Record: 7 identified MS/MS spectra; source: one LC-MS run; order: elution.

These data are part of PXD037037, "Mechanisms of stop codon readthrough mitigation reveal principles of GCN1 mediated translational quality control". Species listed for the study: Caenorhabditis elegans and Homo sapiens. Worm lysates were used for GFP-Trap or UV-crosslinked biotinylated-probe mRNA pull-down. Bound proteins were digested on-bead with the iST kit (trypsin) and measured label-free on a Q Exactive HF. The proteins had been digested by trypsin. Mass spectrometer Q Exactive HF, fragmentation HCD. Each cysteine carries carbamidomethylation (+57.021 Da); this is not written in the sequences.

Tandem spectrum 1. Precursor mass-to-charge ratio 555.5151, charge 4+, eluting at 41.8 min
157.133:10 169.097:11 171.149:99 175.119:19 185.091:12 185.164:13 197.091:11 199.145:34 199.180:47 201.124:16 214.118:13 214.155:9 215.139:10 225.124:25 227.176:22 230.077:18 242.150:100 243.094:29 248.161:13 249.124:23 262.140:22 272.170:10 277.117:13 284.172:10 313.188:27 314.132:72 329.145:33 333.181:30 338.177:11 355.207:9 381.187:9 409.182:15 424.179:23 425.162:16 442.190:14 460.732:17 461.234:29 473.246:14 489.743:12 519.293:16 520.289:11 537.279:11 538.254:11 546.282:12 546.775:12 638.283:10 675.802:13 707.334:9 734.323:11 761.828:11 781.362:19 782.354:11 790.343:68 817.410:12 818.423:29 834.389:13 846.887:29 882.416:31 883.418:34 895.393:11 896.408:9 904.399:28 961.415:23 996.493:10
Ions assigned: 171.149 [a2]; 790.343 [y16^2]; 199.145 [b2]; 329.145 [internal-VND]; 333.181 [y3]; 846.887 [y17^2]; 904.399 [y18^2]; 313.188 [internal-VVN]; 961.415 [y19^2]; 262.140 [y2]; 230.077 [internal-GGD]; 675.802 [y13^2]; 761.828 [y15^2]; 895.393 [y18-18^2]; 638.283 [y6]; 707.334 [y21^3]
Ranked matches: {"VVVNDLGGDRHGTSSSSSMADK": "almost certain, 99%"}

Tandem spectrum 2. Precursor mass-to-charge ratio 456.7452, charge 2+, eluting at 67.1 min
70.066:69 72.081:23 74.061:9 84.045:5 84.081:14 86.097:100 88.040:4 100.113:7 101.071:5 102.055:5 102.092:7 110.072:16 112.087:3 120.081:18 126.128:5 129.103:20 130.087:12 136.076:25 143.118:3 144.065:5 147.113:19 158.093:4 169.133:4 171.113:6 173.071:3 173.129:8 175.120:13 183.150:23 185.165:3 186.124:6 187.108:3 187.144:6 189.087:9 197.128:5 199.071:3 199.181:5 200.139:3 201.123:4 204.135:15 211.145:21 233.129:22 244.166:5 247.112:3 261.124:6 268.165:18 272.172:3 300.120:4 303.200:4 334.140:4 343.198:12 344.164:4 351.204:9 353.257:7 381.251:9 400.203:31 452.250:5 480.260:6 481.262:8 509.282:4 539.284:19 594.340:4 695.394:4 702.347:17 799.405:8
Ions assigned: 86.097 [imm L/I]; 70.066 [imm P]; 400.203 [y7^2]; 136.076 [imm Y]; 183.150 [a2]; 233.129 [internal-PY-28]; 211.145 [b2]; 129.103 [y1-18]; 147.113 [y1]; 539.284 [y5]; 120.081 [imm F]; 702.347 [y6]; 204.135 [y2]; 84.081 [imm K-17]; 130.087 [y1-17]; 351.204 [y3]; 189.087 [internal-ST]; 74.061 [imm T]; 799.405 [y7]; 261.124 [internal-PY]; 186.124 [y2-18]; 452.250 [y4]; 187.108 [y2-17]
Ranked matches: {"LPYSTFGK": "almost certain, 99%"}

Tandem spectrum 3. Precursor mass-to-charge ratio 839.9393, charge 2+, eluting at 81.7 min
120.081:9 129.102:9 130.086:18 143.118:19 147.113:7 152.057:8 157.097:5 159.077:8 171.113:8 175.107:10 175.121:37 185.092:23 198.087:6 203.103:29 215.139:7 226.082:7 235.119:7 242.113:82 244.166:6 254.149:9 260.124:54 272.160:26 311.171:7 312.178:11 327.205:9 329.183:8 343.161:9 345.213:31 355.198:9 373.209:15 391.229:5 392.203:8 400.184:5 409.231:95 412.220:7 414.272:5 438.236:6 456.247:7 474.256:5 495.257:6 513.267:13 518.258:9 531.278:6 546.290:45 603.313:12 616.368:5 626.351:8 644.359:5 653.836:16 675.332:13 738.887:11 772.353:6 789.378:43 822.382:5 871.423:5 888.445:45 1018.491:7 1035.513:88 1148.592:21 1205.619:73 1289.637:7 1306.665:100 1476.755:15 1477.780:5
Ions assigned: 1306.665 [y11]; 409.231 [y3]; 1035.513 [y8]; 242.113 [b3-18]; 1205.619 [y10]; 260.124 [b3]; 546.290 [y4]; 888.445 [y7]; 789.378 [y6]; 175.121 [y1]; 345.213 [a4]; 203.103 [b2]; 272.160 [internal-TGI]; 185.092 [b2-18]; 1148.592 [y9]; 143.118 [internal-GI-28]; 653.836 [y11^2]; 373.209 [b4]; 513.267 [b6-18]; 675.332 [y5]; 603.313 [y10^2]; 312.178 [y2]; 738.887 [y13^2]; 175.107 [a2]; 254.149 [internal-TGI-18]; 518.258 [y8^2]; 355.198 [b4-18]; 120.081 [imm F]; 343.161 [internal-VNE]; 392.203 [y3-17]; 329.183 [internal-GITG]; 171.113 [internal-GI]; 626.351 [b7-18]; 159.077 [internal-TG]; 215.139 [internal-IT]; 1018.491 [y8-17]; 235.119 [internal-HP]; 1289.637 [y11-17]; 456.247 [b5-18]; 772.353 [y6-17]; 531.278 [b6]; 616.368 [a7]; 871.423 [y7-17]; 474.256 [b5]; 644.359 [b7]
Ranked matches: {"TTGITGLFVNEHPHR": "almost certain, 99%"}

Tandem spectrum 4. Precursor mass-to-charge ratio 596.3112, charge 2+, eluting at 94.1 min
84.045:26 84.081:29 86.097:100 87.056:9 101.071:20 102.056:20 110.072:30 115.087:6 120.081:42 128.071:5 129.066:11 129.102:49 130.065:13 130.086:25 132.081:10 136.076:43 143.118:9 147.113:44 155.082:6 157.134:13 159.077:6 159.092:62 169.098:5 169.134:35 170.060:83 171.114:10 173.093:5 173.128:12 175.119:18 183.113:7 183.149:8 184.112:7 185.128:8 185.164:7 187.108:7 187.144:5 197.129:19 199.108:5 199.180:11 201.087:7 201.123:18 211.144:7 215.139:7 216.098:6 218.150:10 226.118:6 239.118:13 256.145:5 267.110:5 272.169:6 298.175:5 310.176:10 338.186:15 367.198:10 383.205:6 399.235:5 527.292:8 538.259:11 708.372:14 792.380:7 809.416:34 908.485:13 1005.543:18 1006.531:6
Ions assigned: 86.097 [imm L/I]; 159.092 [imm W]; 129.102 [y1-18]; 147.113 [y1]; 136.076 [imm Y]; 809.416 [y7]; 84.081 [imm K-17]; 130.086 [y1-17]; 1005.543 [y9]; 708.372 [y6]; 908.485 [y8]; 538.259 [y4]; 310.176 [y2]; 87.056 [imm N]; 792.380 [y7-17]; 383.205 [b3]; 298.175 [internal-PVT]; 256.145 [a2]
Ranked matches: {"WPVTGLNNYK": "almost certain, 99%"}

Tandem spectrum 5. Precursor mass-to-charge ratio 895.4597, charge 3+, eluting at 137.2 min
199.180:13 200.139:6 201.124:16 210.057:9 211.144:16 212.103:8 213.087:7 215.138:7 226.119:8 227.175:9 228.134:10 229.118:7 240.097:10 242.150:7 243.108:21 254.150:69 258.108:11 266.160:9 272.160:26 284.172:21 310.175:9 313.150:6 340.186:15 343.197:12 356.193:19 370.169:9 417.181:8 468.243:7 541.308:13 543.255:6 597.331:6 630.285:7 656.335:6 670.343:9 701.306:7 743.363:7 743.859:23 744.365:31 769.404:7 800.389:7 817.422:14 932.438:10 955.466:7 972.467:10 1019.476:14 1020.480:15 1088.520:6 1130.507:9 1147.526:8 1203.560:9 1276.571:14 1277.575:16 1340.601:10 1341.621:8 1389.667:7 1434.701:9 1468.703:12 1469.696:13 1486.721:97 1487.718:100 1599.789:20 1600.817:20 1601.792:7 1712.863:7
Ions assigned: 1487.718 [y13 M+1]; 1486.721 [y13]; 254.150 [b3-18]; 744.365 [y13^2 M+1]; 272.160 [b3]; 743.859 [y13^2]; 243.108 [internal-NQ]; 284.172 [y2]; 1599.789 [y14]; 356.193 [internal-NQL]; 211.144 [internal-LP]; 201.124 [internal-TV]; 1277.575 [y11 M+1]; 340.186 [internal-PLE]; 1020.480 [y9 M+1]; 817.422 [y7]; 1276.571 [y11]; 1019.476 [y9]; 199.180 [internal-LL-28]; 541.308 [y5]; 1469.696 [y13-17]; 1468.703 [y13-18]; 343.197 [b4]; 258.108 [internal-EQ]; 932.438 [y8]; 972.467 [b11]; 240.097 [internal-EQ-18]; 1130.507 [y10-17]; 670.343 [y6]; 227.175 [internal-LL]; 266.160 [y2-18]; 1147.526 [y10]; 242.150 [internal-QL]; 468.243 [internal-PLEQ]; 1389.667 [y12]; 955.466 [b11-17]; 630.285 [y11-17^2]; 800.389 [y14^2]; 1712.863 [y15]
Ranked matches: {"ATVASGGSVNQLLPLEQSDFESAVHK": "almost certain, 99%"}

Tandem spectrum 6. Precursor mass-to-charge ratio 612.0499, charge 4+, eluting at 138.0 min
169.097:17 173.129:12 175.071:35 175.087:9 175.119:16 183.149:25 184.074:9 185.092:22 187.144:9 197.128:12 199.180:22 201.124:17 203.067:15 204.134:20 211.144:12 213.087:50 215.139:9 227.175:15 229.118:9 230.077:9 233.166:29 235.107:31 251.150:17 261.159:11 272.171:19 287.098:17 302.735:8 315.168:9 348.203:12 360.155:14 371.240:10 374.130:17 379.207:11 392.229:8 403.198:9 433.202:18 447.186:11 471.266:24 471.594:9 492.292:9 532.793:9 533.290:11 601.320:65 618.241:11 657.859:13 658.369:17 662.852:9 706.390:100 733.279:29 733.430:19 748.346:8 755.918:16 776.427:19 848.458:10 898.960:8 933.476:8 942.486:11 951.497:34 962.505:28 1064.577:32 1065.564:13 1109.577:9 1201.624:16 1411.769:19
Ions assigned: 706.390 [y12^2]; 601.320 [y10^2]; 175.071 [a2]; 951.497 [y8]; 1064.577 [y9]; 471.266 [y12^3]; 204.134 [y2]; 1411.769 [y12]; 287.098 [internal-GND]; 374.130 [internal-SGND]; 1201.624 [y10]; 755.918 [y13^2]; 203.067 [b2]; 360.155 [internal-PDF]; 657.859 [y11^2]; 348.203 [internal-PLH]; 942.486 [y17^2]; 447.186 [internal-SPDF]; 533.290 [y9^2 M+1]; 532.793 [y9^2]; 315.168 [y3-18]; 933.476 [y8-18]; 898.960 [y16^2]
Ranked matches: {"DSPDFSGNDVPLHLSIRFDEGK": "highly likely, 90%"}

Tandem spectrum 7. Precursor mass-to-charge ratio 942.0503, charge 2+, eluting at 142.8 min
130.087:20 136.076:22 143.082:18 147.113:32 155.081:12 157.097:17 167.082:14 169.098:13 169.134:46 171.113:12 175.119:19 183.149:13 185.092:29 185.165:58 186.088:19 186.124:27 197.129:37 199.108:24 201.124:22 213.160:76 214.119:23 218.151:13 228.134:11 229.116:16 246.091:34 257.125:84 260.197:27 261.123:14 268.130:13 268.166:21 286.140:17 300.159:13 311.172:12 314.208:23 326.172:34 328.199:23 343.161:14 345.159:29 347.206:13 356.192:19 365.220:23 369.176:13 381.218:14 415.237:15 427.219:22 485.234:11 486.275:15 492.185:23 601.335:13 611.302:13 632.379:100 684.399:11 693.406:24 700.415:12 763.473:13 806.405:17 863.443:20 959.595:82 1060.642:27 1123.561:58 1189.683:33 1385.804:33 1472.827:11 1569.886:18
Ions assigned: 959.595 [y9]; 213.160 [b2]; 185.165 [a2]; 326.172 [internal-PVE]; 1189.683 [y11]; 1385.804 [y13]; 147.113 [y1]; 1060.642 [y10]; 260.197 [y2]; 693.406 [y13^2]; 314.208 [b3]; 427.219 [internal-PVET]; 130.087 [y1-17]; 1569.886 [y15]; 286.140 [internal-TPS]; 268.130 [internal-TPS-18]; 601.335 [internal-PVGSFL]; 611.302 [internal-PSPVET]; 763.473 [y7]; 684.399 [y13-18^2]; 1472.827 [y14]
Ranked matches: {"IVTPSPVETPVGSFLVLK": "almost certain, 99%"}